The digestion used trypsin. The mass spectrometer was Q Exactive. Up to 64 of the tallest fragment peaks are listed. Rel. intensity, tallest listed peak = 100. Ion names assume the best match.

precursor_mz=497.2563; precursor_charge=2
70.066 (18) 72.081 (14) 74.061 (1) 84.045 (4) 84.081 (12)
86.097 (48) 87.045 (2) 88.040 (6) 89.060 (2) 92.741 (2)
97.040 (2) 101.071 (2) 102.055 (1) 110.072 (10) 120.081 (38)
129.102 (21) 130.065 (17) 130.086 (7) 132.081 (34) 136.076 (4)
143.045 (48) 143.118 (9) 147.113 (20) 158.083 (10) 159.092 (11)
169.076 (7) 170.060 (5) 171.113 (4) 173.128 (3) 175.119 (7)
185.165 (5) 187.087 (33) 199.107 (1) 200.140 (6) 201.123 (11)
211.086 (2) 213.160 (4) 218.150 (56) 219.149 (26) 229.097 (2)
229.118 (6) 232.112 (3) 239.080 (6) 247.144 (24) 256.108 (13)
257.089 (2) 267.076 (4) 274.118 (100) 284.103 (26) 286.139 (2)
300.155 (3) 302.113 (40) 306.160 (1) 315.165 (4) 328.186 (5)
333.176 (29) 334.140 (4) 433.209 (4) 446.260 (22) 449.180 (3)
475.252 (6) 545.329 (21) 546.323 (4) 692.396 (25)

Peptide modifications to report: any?
Modifications to report: none.

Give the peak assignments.
y1 +K = 147.113; y2 +A = 218.150; y3 +D = 333.176; y4 +I = 446.260; y5 +V = 545.329; y6 +F = 692.396; b2 +DW = 302.113; b3 +F = 449.180; y1-H2O = 129.102; y1-NH3 = 130.086; y2-H2O = 200.140; y2-NH3 = 201.123; y3-H2O = 315.165; b2-H2O = 284.103; a1 = 88.040; a2 = 274.118; VI-CO internal = 185.165; VI internal = 213.160; FV-CO internal = 219.149; ID internal = 229.118; FV internal = 247.144; IDA internal = 300.155; VID internal = 328.186; FVID internal = 475.252; imm(V) = 72.081; imm(K-NH3) = 84.081; imm(L/I) = 86.097; imm(F) = 120.081; imm(W) = 159.092

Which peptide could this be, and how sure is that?
#1 DWFVIDAK, 99%

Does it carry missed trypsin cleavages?
No missed cleavages.

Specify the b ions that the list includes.
b2 and b3.

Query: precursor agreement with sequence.
The expected m/z is 497.2556, making the error +1.3 ppm.